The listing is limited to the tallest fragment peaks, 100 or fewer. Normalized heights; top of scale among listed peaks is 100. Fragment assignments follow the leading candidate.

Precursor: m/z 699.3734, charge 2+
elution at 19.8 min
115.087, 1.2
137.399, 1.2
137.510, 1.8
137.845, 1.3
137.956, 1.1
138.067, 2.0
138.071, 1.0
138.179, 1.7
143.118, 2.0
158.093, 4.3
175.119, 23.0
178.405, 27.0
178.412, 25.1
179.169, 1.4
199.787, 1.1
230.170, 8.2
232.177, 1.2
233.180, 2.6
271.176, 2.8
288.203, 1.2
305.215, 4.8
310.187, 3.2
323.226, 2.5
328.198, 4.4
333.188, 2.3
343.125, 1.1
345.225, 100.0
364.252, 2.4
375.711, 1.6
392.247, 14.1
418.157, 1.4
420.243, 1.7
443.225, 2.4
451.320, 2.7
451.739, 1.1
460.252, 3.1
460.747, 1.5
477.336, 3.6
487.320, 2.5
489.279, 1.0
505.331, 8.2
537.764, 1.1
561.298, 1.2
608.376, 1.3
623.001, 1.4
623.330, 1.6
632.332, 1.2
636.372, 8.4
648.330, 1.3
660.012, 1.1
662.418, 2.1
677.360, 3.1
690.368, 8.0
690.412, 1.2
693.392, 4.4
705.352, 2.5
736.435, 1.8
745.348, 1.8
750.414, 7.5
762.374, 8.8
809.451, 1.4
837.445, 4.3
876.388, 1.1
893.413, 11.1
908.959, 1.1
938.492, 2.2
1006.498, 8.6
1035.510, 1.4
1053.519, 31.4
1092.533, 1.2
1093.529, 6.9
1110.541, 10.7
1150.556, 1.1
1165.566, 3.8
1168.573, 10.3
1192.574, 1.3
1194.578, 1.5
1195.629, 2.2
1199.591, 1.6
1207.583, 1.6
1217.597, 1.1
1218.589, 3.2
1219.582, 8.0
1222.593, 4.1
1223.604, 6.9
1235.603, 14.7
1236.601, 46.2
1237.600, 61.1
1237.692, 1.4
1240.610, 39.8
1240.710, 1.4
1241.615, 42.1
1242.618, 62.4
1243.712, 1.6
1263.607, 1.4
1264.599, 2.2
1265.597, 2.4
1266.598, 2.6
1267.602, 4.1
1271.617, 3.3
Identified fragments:
  175.12 y1 +R
  288.20 y2 +L
  345.23 y3 +G
  460.25 y4 +D
  561.30 y5 +T
  648.33 y6 +S
  705.35 y7 +G
  762.37 y8 +G
  893.41 y9 +M
  1006.50 y10 +I
  392.25 b1 +[TMTpro]-S
  505.33 b2 +I
  636.37 b3 +M
  693.39 b4 +G
  750.41 b5 +G
  837.45 b6 +S
  938.49 b7 +T
  1053.52 b8 +D
  1110.54 b9 +G
  158.09 y1-NH3
  271.18 y2-NH3
  328.20 y3-NH3
  443.23 y4-NH3
  745.35 y8-NH3
  876.39 y9-NH3
  487.32 b2-H2O
  1035.51 b8-H2O
  1092.53 b9-H2O
  364.25 a1
  477.34 a2
  608.38 a3
  809.45 a6
  690.37 precursor-H2O++
  305.22 intact tag
Best candidate: [TMTpro]-SIMGGSTDGLR
Probability correct: 0.99
Precursor mass error: +1.2 ppm; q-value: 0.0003; Protein: Protein transport protein Sec31A (SEC31A, O94979); Protein positions: 332-342; Specificity: one end was not made by the enzyme; Order not fixed by the main ion series: none

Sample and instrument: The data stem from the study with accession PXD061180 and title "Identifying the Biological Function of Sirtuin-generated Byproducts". Species of origin: Homo sapiens. Proteolytic enzyme: trypsin. Spectra from Orbitrap Fusion Lumos, fragmentation method HCD.